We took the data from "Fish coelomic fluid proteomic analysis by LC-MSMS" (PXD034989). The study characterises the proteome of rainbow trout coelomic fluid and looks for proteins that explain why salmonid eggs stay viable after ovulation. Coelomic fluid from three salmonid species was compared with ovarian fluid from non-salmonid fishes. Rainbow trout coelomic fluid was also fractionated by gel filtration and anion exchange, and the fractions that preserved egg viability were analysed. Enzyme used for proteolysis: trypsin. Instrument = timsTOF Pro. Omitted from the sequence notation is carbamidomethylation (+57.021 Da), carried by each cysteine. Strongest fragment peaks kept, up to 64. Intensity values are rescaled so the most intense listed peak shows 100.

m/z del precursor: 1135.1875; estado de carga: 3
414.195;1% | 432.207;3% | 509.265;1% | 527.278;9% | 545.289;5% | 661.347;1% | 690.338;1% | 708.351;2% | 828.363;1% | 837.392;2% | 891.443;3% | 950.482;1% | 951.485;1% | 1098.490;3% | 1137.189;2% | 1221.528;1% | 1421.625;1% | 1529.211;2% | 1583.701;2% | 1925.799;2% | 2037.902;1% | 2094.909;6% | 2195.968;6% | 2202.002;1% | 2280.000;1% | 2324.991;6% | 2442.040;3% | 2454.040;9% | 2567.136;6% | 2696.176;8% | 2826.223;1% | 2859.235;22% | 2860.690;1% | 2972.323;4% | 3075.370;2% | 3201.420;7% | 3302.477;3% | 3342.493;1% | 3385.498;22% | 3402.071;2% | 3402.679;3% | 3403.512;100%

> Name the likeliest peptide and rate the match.
1. TTQTIYELEETGIHGM[Oxidation]CPSNYATEVNAETK, probability 90%

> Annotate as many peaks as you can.
414.195 = b4-H2O, 432.207 = b4, 527.278 = b5-H2O, 545.289 = b5, 661.347 = y6, 690.338 = b6-H2O, 708.351 = b6, 837.392 = b7, 891.443 = y8, 950.482 = b8, 951.485 = b8 iso1, 1098.490 = y20^2, 1221.528 = b21^2, 1421.625 = b25^2, 1583.701 = y14, 2037.902 = y18, 2094.909 = y19, 2195.968 = y20, 2324.991 = y21, 2442.040 = b21, 2454.040 = y22, 2567.136 = y23, 2696.176 = y24, 2859.235 = y25, 2972.323 = y26, 3201.420 = y28, 3302.477 = y29, 3403.512 = p

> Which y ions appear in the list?
y6, y8, y14, y18, y19, y20, y21, y22, y23, y24, y25, y26, y28 and y29.